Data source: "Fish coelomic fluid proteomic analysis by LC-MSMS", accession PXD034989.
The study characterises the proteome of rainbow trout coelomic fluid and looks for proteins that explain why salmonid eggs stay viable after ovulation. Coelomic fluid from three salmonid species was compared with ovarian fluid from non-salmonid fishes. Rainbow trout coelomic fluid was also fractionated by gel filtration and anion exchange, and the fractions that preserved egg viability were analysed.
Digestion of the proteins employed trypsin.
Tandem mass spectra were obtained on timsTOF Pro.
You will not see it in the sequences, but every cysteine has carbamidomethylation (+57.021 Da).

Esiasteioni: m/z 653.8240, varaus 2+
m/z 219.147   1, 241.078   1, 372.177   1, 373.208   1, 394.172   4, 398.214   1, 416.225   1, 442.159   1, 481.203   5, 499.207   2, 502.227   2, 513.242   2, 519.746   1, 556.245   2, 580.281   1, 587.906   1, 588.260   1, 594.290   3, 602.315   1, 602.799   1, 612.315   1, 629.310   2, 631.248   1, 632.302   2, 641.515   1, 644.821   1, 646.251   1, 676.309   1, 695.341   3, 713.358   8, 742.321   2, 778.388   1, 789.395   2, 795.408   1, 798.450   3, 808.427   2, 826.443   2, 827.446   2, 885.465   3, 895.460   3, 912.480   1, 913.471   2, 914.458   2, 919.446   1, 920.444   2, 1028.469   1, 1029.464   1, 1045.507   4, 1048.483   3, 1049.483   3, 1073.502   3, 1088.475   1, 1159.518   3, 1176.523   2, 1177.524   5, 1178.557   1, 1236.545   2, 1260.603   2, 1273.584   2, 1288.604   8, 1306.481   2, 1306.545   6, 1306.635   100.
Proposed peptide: RPGSDVTISCSK (firm, 99%)
Formula: C52H91N17O20S
Precursor mass error: -1.0 ppm
Matched intensity: 63%
Bonds covered: 7 of 11
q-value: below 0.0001
Protein: Complement receptor type 2 isoform X1 (si:ch73-217n20.1, A0A1S3LKC3)
Residues: 302-313
Neutral mass: 1305.633 Da
Peak labels: 394.17 (y3) | 398.21 (b4) | 481.20 (y4) | 513.24 (b5) | 594.29 (y5) | 612.32 (b6) | 644.82 (prec-H2O 2+) | 695.34 (y6) | 713.36 (b7) | 798.45 (a8) | 808.43 (b8-H2O) | 826.44 (b8) | 895.46 (b9-H2O) | 913.47 (b9) | 1045.51 (a10) | 1073.50 (b10) | 1306.64 (prec)